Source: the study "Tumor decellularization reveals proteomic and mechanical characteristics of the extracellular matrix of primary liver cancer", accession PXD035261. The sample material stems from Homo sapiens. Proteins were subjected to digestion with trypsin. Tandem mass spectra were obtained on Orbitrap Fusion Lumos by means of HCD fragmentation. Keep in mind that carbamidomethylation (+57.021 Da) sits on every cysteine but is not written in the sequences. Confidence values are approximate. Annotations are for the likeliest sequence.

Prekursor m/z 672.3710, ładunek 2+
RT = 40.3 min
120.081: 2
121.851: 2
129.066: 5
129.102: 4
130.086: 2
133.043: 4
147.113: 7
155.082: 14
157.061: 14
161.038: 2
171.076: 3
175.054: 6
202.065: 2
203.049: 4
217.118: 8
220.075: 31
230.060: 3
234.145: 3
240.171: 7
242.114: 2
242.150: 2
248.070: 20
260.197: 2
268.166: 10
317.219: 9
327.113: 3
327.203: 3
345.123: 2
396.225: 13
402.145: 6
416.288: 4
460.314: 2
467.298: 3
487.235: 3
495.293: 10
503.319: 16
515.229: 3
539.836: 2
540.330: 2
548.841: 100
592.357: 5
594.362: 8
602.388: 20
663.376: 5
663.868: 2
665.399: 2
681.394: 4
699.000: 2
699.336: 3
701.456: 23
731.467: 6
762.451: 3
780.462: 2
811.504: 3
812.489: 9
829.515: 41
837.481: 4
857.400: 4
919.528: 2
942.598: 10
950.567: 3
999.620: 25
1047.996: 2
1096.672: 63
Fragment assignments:
| m/z | ion |
|---|---|
| 147.113 | y1 |
| 260.197 | y2 |
| 317.219 | y3 |
| 416.288 | y4 |
| 503.319 | y5 |
| 602.388 | y6 |
| 701.456 | y7 |
| 829.515 | y8 |
| 942.598 | y9 |
| 999.620 | y10 |
| 1096.672 | y11 |
| 548.841 | y11^2 |
| 592.357 | y12^2 |
| 248.070 | b2 |
| 345.123 | b3 |
| 402.145 | b4 |
| 515.229 | b5 |
| 129.102 | y1-18 |
| 130.086 | y1-17 |
| 811.504 | y8-18 |
| 812.489 | y8-17 |
| 539.836 | y11-18^2 |
| 540.330 | y11-17^2 |
| 230.060 | b2-18 |
| 327.113 | b3-18 |
| 133.043 | a1 |
| 220.075 | a2 |
| 487.235 | a5 |
| 155.082 | internal PG |
| 242.114 | internal SPG |
| 242.150 | internal IQ |
| 268.166 | internal PGI |
| 327.203 | internal QVV |
| 396.225 | internal PGIQ |
| 495.293 | internal PGIQV |
| 594.362 | internal PGIQVV |
Likeliest peptide: CSPGIQVVSVGIK
Posterior probability: 99%
Alternatives: n/a
Molecular formula: C58H102N16O18S
Theoretical neutral mass: 1342.7279 Da
Error: -0.3 ppm
Backbone bonds with an ion: 12 of 12
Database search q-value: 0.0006
Peptide ends: one end was not made by the enzyme